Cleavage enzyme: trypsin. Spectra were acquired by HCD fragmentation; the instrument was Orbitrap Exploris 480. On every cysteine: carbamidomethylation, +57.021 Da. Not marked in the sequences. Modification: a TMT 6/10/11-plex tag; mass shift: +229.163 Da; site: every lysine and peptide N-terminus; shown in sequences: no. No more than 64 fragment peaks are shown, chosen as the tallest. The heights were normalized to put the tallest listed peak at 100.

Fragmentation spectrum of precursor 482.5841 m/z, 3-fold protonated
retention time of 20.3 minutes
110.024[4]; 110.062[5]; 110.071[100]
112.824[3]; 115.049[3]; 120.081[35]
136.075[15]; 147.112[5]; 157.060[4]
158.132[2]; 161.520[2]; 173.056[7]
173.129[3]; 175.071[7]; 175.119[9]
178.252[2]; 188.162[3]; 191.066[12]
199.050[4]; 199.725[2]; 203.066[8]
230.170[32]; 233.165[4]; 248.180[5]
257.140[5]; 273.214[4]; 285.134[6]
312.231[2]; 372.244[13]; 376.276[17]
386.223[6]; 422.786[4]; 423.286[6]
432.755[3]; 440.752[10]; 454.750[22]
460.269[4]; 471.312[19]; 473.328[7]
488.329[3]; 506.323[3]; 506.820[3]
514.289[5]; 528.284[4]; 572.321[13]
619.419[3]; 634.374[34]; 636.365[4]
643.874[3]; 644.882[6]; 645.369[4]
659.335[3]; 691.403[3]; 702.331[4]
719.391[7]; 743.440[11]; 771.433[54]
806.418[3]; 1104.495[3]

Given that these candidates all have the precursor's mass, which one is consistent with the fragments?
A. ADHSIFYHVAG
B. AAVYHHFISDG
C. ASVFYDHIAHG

B.

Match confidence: near certain, 99%
Marked peaks:
110.07  immonium H
120.08  immonium F
136.08  immonium Y
173.06  y2-H2O
175.07  int SD-CO
191.07  y2
203.07  int SD
230.17  cleaved tag
257.14  int HF-CO
273.21  a1
285.13  int HF
372.24  b2
386.22  b5^2
454.75  b6^2
471.31  b3
528.28  b7^2
634.37  b4
743.44  a5
771.43  b5